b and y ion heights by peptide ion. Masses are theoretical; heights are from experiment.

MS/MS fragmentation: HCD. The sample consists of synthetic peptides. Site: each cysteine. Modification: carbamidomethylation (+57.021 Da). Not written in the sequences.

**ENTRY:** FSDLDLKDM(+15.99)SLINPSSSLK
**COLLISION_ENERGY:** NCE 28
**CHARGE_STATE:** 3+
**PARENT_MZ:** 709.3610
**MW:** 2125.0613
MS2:
147.113;0.06 <y1>
235.108;0.35 <b2>
260.197;0.04 <y2>
309.676;0.11 <y6++>
347.229;0.04 <y3>
350.135;0.40 <b3>
366.698;0.05 <y7++>
463.219;0.05 <b4>
521.293;0.03 <y5>
578.246;0.04 <b5>
584.763;0.14 <b10++>
618.346;1.00 <y6>
641.305;0.03 <b11++>
691.330;0.18 <b6>
718.377;0.23 <y13++>
732.389;0.97 <y7>
774.919;0.26 <y14++>
832.432;0.37 <y15++>
845.473;0.65 <y8>
888.974;0.28 <y16++>
934.452;0.05 <b8>
946.488;0.79 <y17++>
990.004;0.61 <y18++>
990.485;0.52 <b18++>
1045.589;0.16 <y10>
1168.519;0.17 <b10>
1307.651;0.09 <y12>
END

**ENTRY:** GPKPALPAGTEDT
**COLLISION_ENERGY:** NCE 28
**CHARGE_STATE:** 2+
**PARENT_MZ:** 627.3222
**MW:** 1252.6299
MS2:
120.066;0.11 <y1>
155.081;0.13 <b2>
235.092;0.27 <y2>
282.679;0.01 <b6++>
283.176;0.33 <b3>
331.205;0.04 <b7++>
364.135;0.08 <y3>
366.724;0.03 <b8++>
380.229;0.02 <b4>
395.235;0.05 <b9++>
445.758;0.12 <b10++>
451.266;0.10 <b5>
465.183;0.03 <y4>
510.280;0.09 <b11++>
522.204;0.05 <y5>
550.285;0.01 <y11++>
564.350;1.00 <b6>
567.793;0.18 <b12++>
593.241;0.02 <y6>
598.812;0.01 <y12++>
661.403;0.03 <b7>
690.294;0.47 <y7>
732.440;0.14 <b8>
789.462;0.08 <b9>
803.378;0.03 <y8>
874.415;0.01 <y9>
890.509;0.10 <b10>
971.468;0.08 <y10>
1019.552;0.12 <b11>
1099.563;0.01 <y11>
1134.579;0.03 <b12>
END

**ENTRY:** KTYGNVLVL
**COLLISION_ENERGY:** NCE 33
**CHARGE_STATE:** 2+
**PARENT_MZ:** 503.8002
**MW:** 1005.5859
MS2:
132.102;0.73 <y1>
230.150;0.02 <b2>
231.170;0.34 <y2>
282.642;0.01 <b5++>
332.177;0.05 <b6++>
344.254;0.01 <y3>
388.719;0.01 <b7++>
393.213;0.01 <b3>
438.253;0.01 <b8++>
450.235;0.04 <b4>
564.278;0.26 <b5>
663.346;1.00 <b6>
776.430;0.61 <b7>
875.499;0.16 <b8>
END

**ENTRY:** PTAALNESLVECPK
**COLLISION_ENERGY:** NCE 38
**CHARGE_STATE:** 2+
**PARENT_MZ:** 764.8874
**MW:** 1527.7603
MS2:
147.113;0.63 <y1>
199.108;0.78 <b2>
244.166;1.00 <y2>
270.145;0.94 <b3>
341.182;0.91 <b4>
404.196;0.96 <y3>
454.266;0.08 <b5>
533.239;0.54 <y4>
632.307;0.41 <y5>
745.391;0.25 <y6>
832.423;0.43 <y7>
961.466;0.15 <y8>
1075.509;0.34 <y9>
1188.593;0.17 <y10>
1259.630;0.11 <y11>
1330.667;0.10 <y12>
END

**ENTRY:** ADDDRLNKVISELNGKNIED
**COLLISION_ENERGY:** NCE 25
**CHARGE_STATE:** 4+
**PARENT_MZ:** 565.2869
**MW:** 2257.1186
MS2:
134.045;1.00 <y1>
187.071;0.09 <b2>
263.087;0.07 <y2>
395.190;0.04 <y7++>
452.897;0.07 <b12+++>
464.728;0.03 <b8++>
490.591;0.03 <b13+++>
514.262;0.14 <b9++>
528.606;0.03 <b14+++>
570.804;0.25 <b10++>
590.311;0.03 <b16+++>
614.320;0.05 <b11++>
618.309;0.05 <y5>
628.325;0.34 <b17+++>
666.020;0.40 <b18+++>
675.331;0.24 <y6>
678.841;0.79 <b12++>
691.359;0.06 <y18+++>
709.034;0.39 <b19+++>
735.383;0.27 <b13++>
789.374;0.25 <y7>
792.405;0.10 <b14++>
800.353;0.08 <b7>
820.916;0.06 <b15++>
884.963;0.18 <b16++>
928.448;0.03 <b8>
941.984;0.09 <b17++>
998.527;0.07 <b18++>
END

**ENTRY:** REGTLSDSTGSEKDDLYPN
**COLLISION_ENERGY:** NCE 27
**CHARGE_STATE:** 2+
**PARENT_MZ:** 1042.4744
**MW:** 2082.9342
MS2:
133.061;0.02 <y1>
230.114;0.87 <y2>
286.151;0.04 <b2>
343.172;0.01 <b3>
393.177;0.23 <y3>
444.220;0.03 <b4>
557.304;0.10 <b5>
621.288;0.01 <y5>
644.336;0.06 <b6>
674.821;0.02 <b13++>
732.334;0.09 <b14++>
759.363;0.28 <b7>
789.848;0.29 <b15++>
846.390;0.30 <b16++>
846.395;0.30 <b8>
864.410;0.03 <y7>
871.392;0.18 <y16++>
927.921;1.00 <b17++>
947.443;0.14 <b9>
976.448;0.14 <b18++>
1004.464;0.07 <b10>
1091.496;0.09 <b11>
1137.506;0.01 <y10>
1220.539;0.21 <b12>
1238.554;0.02 <y11>
1325.586;0.04 <y12>
1348.634;0.06 <b13>
1463.661;0.04 <b14>
1578.688;0.06 <b15>
1691.772;0.07 <b16>
1854.835;0.16 <b17>
END

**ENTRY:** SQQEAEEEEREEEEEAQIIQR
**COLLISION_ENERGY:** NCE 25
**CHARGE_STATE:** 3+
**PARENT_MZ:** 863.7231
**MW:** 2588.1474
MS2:
175.119;0.14 <y1>
216.098;0.88 <b2>
303.178;0.18 <y2>
344.156;0.26 <b3>
416.262;0.29 <y3>
473.199;0.22 <b4>
529.346;0.23 <y4>
544.236;0.14 <b5>
657.404;0.25 <y5>
673.279;0.15 <b6>
728.441;0.26 <y6>
737.800;0.09 <b12++>
765.381;0.12 <y12++>
802.321;0.16 <b7>
829.903;0.12 <y13++>
857.484;0.19 <y7>
866.843;0.05 <b14++>
894.424;0.20 <y14++>
931.364;0.16 <b8>
958.945;0.36 <y15++>
966.883;0.09 <b16++>
986.527;0.13 <y8>
1023.467;0.52 <y16++>
1030.912;0.08 <b17++>
1058.985;0.76 <y17++>
1087.454;0.05 <b18++>
1115.569;0.15 <y9>
1123.506;0.73 <y18++>
1187.536;1.00 <y19++>
1373.654;0.03 <y11>
1474.593;0.04 <b12>
END

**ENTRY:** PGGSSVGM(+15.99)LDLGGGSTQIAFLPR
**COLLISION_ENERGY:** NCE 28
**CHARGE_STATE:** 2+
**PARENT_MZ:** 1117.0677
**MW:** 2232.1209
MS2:
155.081;0.01 <b2>
175.119;0.09 <y1>
212.103;0.06 <b3>
272.172;1.00 <y2>
299.135;0.23 <b4>
385.256;0.52 <y3>
386.167;0.15 <b5>
485.235;0.26 <b6>
532.324;0.33 <y4>
542.257;0.07 <b7>
603.361;0.60 <y5>
689.292;0.11 <b8>
716.445;0.18 <y6>
802.376;0.22 <b9>
844.504;0.12 <y7>
874.954;0.02 <y17++>
917.403;0.48 <b10>
945.552;0.09 <y8>
968.004;0.02 <y19++>
1030.487;0.21 <b11>
1032.584;0.10 <y9>
1040.031;0.04 <y21++>
1068.541;0.05 <y22++>
1087.509;0.06 <b12>
1089.605;0.16 <y10>
1144.530;0.04 <b13>
1146.627;0.30 <y11>
1201.552;0.02 <b14>
1203.648;0.87 <y12>
1316.732;0.57 <y13>
1431.759;0.41 <y14>
1517.690;0.02 <b17>
1544.843;0.25 <y15>
1630.774;0.07 <b18>
1691.879;0.05 <y16>
1701.811;0.03 <b19>
1748.900;0.21 <y17>
1847.968;0.03 <y18>
1961.964;0.03 <b21>
END

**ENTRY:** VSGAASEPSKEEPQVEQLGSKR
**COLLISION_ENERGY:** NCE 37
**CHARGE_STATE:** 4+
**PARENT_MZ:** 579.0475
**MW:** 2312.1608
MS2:
175.119;0.34 <y1>
187.108;0.49 <b2>
224.137;0.02 <y4++>
244.129;0.09 <b3>
280.679;0.05 <y5++>
303.214;0.05 <y2>
315.166;0.03 <b4>
344.709;0.05 <y6++>
386.203;0.02 <b5>
409.230;0.07 <y7++>
447.267;0.77 <y4>
458.764;0.09 <y8++>
538.953;0.02 <y14+++>
560.352;0.56 <y5>
614.318;0.02 <y16+++>
635.841;0.02 <y11++>
643.329;0.05 <y17+++>
667.008;0.04 <y18+++>
688.410;0.68 <y6>
690.687;0.03 <y19+++>
699.331;0.04 <b8>
709.694;0.02 <y20+++>
738.705;0.04 <y21+++>
764.410;0.18 <y13++>
807.926;0.17 <y14++>
817.453;0.94 <y7>
856.452;1.00 <y15++>
916.521;0.59 <y8>
920.974;0.07 <y16++>
964.490;0.19 <y17++>
1000.008;0.11 <y18++>
1035.527;0.02 <y19++>
1044.580;0.12 <y9>
1141.632;0.77 <y10>
1172.543;0.03 <b12>
1270.675;0.20 <y11>
1399.718;0.16 <y12>
END

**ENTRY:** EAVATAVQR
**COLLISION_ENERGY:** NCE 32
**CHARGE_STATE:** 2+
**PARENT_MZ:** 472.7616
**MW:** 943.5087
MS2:
175.119;0.17 <y1>
201.087;0.35 <b2>
300.155;0.08 <b3>
303.178;0.09 <y2>
402.246;0.19 <y3>
472.240;0.36 <b5>
473.283;0.47 <y4>
574.331;0.75 <y5>
645.368;1.00 <y6>
744.436;0.33 <y7>
815.473;0.04 <y8>
END

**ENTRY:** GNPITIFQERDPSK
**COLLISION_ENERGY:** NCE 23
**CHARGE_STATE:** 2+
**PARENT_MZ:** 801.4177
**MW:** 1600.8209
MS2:
147.113;0.14 <y1>
269.124;0.13 <b3>
331.198;0.79 <y3>
382.208;0.12 <b4>
446.225;0.05 <y4>
483.256;0.08 <b5>
602.326;0.13 <y5>
610.817;0.10 <y10++>
684.849;0.06 <b12++>
715.886;1.00 <y12++>
731.368;0.06 <y6>
772.907;0.08 <y13++>
859.427;0.07 <y7>
1006.495;0.34 <y8>
1119.579;0.08 <y9>
1220.627;0.28 <y10>
1271.638;0.57 <b11>
1333.711;0.07 <y11>
END

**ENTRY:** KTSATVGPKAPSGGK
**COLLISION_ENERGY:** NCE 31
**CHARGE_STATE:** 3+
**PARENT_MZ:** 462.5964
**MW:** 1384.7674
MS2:
131.081;0.01 <y3++>
147.113;0.09 <y1>
204.134;0.07 <y2>
223.124;0.02 <y5++>
230.150;0.03 <b2>
258.642;0.01 <y6++>
261.156;0.07 <y3>
322.690;0.01 <y7++>
323.182;0.01 <b7++>
348.188;0.05 <y4>
371.216;0.10 <y8++>
388.219;0.01 <b4>
399.727;0.21 <y9++>
445.241;0.36 <y5>
449.261;0.13 <y10++>
489.267;0.05 <b5>
499.785;0.18 <y11++>
516.278;0.22 <y6>
535.304;0.19 <y12++>
578.820;0.67 <y13++>
588.335;0.03 <b6>
591.828;0.01 <b13++>
620.338;0.18 <b14++>
629.344;1.00 <y14++>
644.373;0.08 <y7>
645.357;0.07 <b7>
741.425;0.20 <y8>
798.447;0.48 <y9>
870.504;0.01 <b9>
897.515;0.13 <y10>
941.541;0.01 <b10>
998.563;0.07 <y11>
1069.600;0.03 <y12>
1156.632;0.01 <y13>
END

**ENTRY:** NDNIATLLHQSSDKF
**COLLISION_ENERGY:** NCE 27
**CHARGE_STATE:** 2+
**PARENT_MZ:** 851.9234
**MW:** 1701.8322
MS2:
166.086;0.04 <y1>
230.077;0.63 <b2>
294.181;0.24 <y2>
344.120;0.74 <b3>
409.208;0.06 <y3>
457.204;0.46 <b4>
496.240;0.08 <y4>
528.241;0.16 <b5>
583.272;0.16 <y5>
623.825;0.07 <y11++>
629.289;0.11 <b6>
680.367;0.09 <y12++>
711.331;0.19 <y6>
737.388;0.35 <y13++>
742.373;0.12 <b7>
769.384;0.19 <b14++>
794.902;0.10 <y14++>
848.390;0.60 <y7>
961.474;0.41 <y8>
992.516;0.15 <b9>
1074.558;0.32 <y9>
1120.575;0.09 <b10>
1175.605;0.58 <y10>
1207.607;0.09 <b11>
1246.643;1.00 <y11>
1359.727;0.14 <y12>
1409.666;0.18 <b13>
END

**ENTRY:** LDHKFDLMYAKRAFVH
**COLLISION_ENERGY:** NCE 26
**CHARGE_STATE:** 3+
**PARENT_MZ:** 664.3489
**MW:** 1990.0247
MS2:
156.077;1.00 <y1>
229.118;0.03 <b2>
255.145;0.05 <y2>
366.177;0.19 <b3>
414.746;0.02 <y7++>
494.272;0.10 <b4>
496.277;0.07 <y8++>
500.750;0.01 <b8++>
561.797;0.04 <y9++>
617.800;0.02 <b10++>
618.340;0.18 <y10++>
629.352;0.03 <y5>
641.341;0.03 <b5>
675.853;0.10 <y11++>
749.387;0.51 <y12++>
756.367;0.05 <b6>
795.417;0.03 <b13++>
813.435;0.42 <y13++>
828.484;0.05 <y7>
868.951;0.06 <b14++>
869.452;0.11 <b7>
881.964;0.09 <y14++>
918.485;0.51 <b15++>
939.478;0.04 <y15++>
991.547;0.06 <y8>
1122.588;0.02 <y9>
END